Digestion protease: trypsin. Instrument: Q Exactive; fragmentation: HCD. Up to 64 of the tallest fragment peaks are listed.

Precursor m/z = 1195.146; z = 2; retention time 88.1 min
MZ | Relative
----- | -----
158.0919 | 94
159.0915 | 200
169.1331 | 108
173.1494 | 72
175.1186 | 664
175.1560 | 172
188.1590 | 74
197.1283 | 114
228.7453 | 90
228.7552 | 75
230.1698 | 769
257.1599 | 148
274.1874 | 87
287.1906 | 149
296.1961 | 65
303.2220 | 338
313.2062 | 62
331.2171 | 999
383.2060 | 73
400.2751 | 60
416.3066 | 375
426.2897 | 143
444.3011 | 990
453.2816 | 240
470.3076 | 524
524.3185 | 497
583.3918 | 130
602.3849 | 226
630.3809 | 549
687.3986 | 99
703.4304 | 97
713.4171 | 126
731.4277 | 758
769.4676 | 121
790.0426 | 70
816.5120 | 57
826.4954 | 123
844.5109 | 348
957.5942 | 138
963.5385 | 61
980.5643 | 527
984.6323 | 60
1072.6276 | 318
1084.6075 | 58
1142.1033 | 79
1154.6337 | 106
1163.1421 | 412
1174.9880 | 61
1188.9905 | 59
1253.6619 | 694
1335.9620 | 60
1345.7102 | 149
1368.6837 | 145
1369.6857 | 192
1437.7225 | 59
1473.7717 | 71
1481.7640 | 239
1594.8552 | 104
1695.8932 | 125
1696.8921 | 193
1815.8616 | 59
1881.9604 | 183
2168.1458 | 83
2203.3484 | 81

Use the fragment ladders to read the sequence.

The precursor at m/z 1195.146, charge 2+, has a neutral mass of 2388.277 Da.

Starting from water plus a proton (19.018), the y series reads from the C-terminus:
y1 175.1186: +156.1008 = R
y2 274.1874: +99.0688 = V
y4 470.3076: +196.1202 = a gap that may be P + V (this step gives no order)
y5 583.3918: +113.0842 = L/I
y6 769.4676: +186.0758 = W
Going from the last y ion to the whole peptide (MH+): 1619.82 = a gap, left open

With a proton (1.007) as the starting point, the b ladder from the N-terminus reads:
b1 331.2171: +330.2098 = T with the terminal +229.16
b2 444.3011: +113.0840 = L/I
b3 630.3809: +186.0798 = W
b4 731.4277: +101.0468 = T
b5 844.5109: +113.0832 = L/I
b6 957.5942: +113.0833 = L/I
b7 1072.6276: +115.0334 = D
b(n) 1345.7102: +273.0826 = a gap, left open
b(n) 1473.7717: +128.0615 = Q

Between the cleavages of b 1473.7717 and y 769.4676, by the precursor mass: 147.05 = M(+15.99)

What the steps support is (tmt)-TLWTLLD[273.0826 Da]QM(ox)WL[196.1202 Da]VR; they leave the rest open. Any L could be I.

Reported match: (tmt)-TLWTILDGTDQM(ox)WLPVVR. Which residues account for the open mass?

- GTD: calculated 273.096, observed 273.0826
- PV: calculated 196.121, observed 196.1202
The whole peptide comes to 2388.271 Da, against 2388.277 measured.

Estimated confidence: 0.99
Ions assigned: [(175.1186, "y1"), (274.1874, "y2"), (470.3076, "y4"), (583.3918, "y5"), (769.4676, "y6"), (331.2171, "b1"), (444.3011, "b2"), (630.3809, "b3"), (731.4277, "b4"), (844.5109, "b5"), (957.5942, "b6"), (1072.6276, "b7"), (1345.7102, "b10"), (1473.7717, "b11"), (158.0919, "y1-NH3"), (257.1599, "y2-NH3"), (453.2816, "y4-NH3"), (980.5643, "y8-CH4SO"), (1253.6619, "y11-CH4SO"), (1368.6837, "y12-CH4SO"), (1481.7640, "y13-CH4SO"), (1594.8552, "y14-CH4SO"), (1695.8932, "y15-CH4SO"), (426.2897, "b2-H2O"), (713.4171, "b4-H2O"), (826.4954, "b5-H2O"), (303.2220, "a1"), (416.3066, "a2"), (602.3849, "a3"), (703.4304, "a4"), (816.5120, "a5"), (1163.1421, "prec-CH4SO++"), (169.1331, "internal PV-CO"), (197.1283, "internal PV"), (296.1961, "internal PVV"), (159.0915, "Imm-W"), (230.1698, "tag ion"), (1369.6857, "y12-CH4SO M+1"), (1696.8921, "y15-CH4SO M+1")]